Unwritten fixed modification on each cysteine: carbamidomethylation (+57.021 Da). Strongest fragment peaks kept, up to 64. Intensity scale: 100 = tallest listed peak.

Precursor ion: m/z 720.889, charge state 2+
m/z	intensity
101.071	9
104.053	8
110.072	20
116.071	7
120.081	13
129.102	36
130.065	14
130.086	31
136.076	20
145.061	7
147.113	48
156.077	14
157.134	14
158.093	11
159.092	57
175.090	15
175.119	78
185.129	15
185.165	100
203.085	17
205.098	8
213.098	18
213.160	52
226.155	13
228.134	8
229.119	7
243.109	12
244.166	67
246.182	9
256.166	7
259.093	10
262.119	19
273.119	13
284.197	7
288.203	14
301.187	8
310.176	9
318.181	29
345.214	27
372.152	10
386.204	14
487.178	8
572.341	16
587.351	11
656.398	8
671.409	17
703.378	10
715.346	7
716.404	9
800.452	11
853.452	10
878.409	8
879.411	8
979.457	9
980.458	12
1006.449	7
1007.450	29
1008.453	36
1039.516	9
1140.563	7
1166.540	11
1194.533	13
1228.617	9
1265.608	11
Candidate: VLADNQEVNLTPK
Probability correct: 99%
Molecular formula: C62H105N17O22 | Intensity explained: 40% | Bond coverage: 8 of 12 | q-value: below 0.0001 | Order taken from the database: V1-L2, D4-Q6, N9-L10
Peak assignments: immonium Q = 101.071; y1-H2O = 129.102; y1-NH3 = 130.086; y1 = 147.113; a2 = 185.165; b2 = 213.160; y2-H2O = 226.155; y2 = 244.166; b3 = 284.197; y3 = 345.214; internal NQE = 372.152; internal DNQE = 487.178; y5 = 572.341; y6 = 671.409; y7 = 800.452; y10-NH3 = 1140.563; y11 = 1228.617

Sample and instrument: Organism: Staphylococcus aureus. Conditions of this sample: strain: SA191REV (sequence type 239); material: cells; medium: LB. Proteins were cut into peptides with trypsin. MS used: Q Exactive HF.